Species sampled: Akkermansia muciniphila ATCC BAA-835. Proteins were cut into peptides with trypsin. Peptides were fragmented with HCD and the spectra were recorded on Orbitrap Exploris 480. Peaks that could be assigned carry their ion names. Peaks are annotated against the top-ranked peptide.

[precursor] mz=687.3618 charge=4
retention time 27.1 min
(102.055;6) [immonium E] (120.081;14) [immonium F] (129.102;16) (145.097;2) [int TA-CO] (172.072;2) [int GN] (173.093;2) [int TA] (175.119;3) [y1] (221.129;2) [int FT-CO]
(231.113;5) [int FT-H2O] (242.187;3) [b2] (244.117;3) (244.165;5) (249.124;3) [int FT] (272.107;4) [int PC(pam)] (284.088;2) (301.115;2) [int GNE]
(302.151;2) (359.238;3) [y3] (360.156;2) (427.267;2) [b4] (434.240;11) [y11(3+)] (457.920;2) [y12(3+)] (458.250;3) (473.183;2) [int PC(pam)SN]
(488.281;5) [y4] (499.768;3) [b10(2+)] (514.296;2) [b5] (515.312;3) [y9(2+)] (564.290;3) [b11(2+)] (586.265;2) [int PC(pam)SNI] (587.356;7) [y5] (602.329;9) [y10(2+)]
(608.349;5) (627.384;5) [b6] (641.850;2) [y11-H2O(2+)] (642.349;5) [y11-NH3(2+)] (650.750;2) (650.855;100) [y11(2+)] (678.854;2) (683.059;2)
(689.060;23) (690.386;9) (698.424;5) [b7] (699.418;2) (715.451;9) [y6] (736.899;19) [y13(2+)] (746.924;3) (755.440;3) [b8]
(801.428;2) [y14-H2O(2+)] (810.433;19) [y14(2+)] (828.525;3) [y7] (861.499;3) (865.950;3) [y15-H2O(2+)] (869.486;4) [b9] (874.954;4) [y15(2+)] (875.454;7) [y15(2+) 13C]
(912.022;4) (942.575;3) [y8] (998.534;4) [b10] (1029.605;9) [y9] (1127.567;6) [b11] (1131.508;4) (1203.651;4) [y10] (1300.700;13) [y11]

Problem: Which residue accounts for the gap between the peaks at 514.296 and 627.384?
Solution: The gap equals 113.088 and corresponds to leucine or isoleucine (L/I), which has a residue mass of 113.084.

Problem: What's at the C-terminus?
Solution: Arginine, R.

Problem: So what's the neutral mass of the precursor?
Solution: 2745.418 Da [(m/z − 1.00728) × 4].

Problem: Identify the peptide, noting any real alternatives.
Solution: LKNASLAGNEEFTAPC(pam)SNIKVEIAR [90%]

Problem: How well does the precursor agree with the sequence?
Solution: Since the calculated m/z is 687.3603, the error works out to +2.2 ppm.

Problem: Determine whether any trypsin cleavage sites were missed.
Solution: 2 altogether: after K2 and K20.